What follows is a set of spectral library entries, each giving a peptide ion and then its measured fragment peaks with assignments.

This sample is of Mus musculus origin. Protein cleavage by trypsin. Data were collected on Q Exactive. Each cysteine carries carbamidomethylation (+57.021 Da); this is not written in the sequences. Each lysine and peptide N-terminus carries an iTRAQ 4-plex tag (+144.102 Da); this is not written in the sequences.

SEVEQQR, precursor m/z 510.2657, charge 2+
101.071:65 <Imm-Q>
108.479:29
110.071:87
112.087:58 <Imm-R-NH3>
113.317:33
118.584:34
144.105:66
145.108:103 <intact tag>
145.114:57
158.092:185 <y1-NH3>
163.119:80
175.119:613 <y1>
178.211:111
191.150:76
203.794:47
204.146:51 <a1>
204.566:77
206.586:51
212.678:43
217.082:101
232.142:49 <b1>
240.098:110
243.657:50
268.140:70
269.124:73
286.150:72 <y2-NH3>
291.215:151
310.193:49
333.189:56 <a2>
357.176:58 <VEQ internal>
361.184:258 <b2>
368.157:76
378.246:67
380.155:74
397.182:64
431.236:118 <y3>
445.192:74
460.254:225 <b3>
493.204:89
560.279:181 <y4>
589.295:102 <b4>
659.348:213 <y5>
717.354:83 <b5>
770.376:68 <y6-H2O>
788.389:260 <y6>
857.411:71
875.420:1000
876.346:109
876.438:267
980.986:58
Confidence in the match: almost certain, 99%

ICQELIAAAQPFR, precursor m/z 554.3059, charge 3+
101.071:97 <Imm-Q>
102.055:115 <Imm-E>
110.071:153
120.081:500 <Imm-F>
136.076:408
145.108:159 <intact tag>
159.092:161
175.119:360 <y1>
185.128:61 <IA internal>
187.144:59
197.128:73
200.103:69 <AQ internal>
215.139:70
228.052:86
240.098:87
259.151:59
274.187:231
291.215:465
298.119:154
298.137:63
309.123:177
326.121:91
328.229:58
329.231:177
337.118:188
338.166:103
348.237:214
358.220:75
390.284:99
394.708:86
402.214:211 <y3-NH3>
411.143:311
412.145:398
414.320:112
418.223:155 <b2>
419.240:385 <y3>
434.172:65
439.286:76
441.315:92
442.314:343
451.245:182
477.295:108
487.266:63
505.291:151
511.302:177
546.282:157 <b3>
547.295:153 <y4>
575.244:117
586.331:87
588.311:89
618.336:266 <y5>
645.325:89
647.332:117 <a4>
674.364:236
675.324:1000 <b4>
689.374:492 <y6>
733.400:100
760.410:846 <y7>
788.409:752 <b5>
802.427:82
805.355:120
830.347:64
831.352:128
873.490:187 <y8>
Confidence in the match: almost certain, 99%

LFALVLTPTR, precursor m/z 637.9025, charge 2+
110.071:180
120.081:302 <Imm-F>
136.076:135
145.108:561 <intact tag>
158.092:104 <y1-NH3>
175.119:1000 <y1>
228.052:202
230.198:225 <a1>
258.193:334 <b1>
262.151:140
291.214:552
299.088:192
332.197:89 <FAL internal>
335.693:279
356.192:263 <y3-NH3>
373.219:170 <y3>
390.283:327
405.263:137 <b2>
409.227:129
412.173:166
420.237:77
448.304:72 <a3>
474.265:103 <y4>
476.298:447 <b3>
489.349:103
524.248:84
533.321:231
539.784:83
559.324:137
581.267:95
587.350:259 <y5>
589.383:223 <b4>
607.360:94
618.395:86
628.370:80
628.864:237
635.318:143
642.389:82
670.380:101
686.419:425 <y6>
688.459:106
733.420:161
748.405:121
799.504:338 <y7>
801.389:117
843.439:89
860.451:135
861.504:106
864.463:120
870.540:509 <y8>
885.556:83
889.495:106
956.520:178
973.563:83
1017.609:831 <y9>
1069.609:200
1071.633:644
1086.670:91
1099.630:86
1112.620:78
1113.611:101
1117.645:89
1129.670:117
1130.692:892
Confidence in the match: almost certain, 99%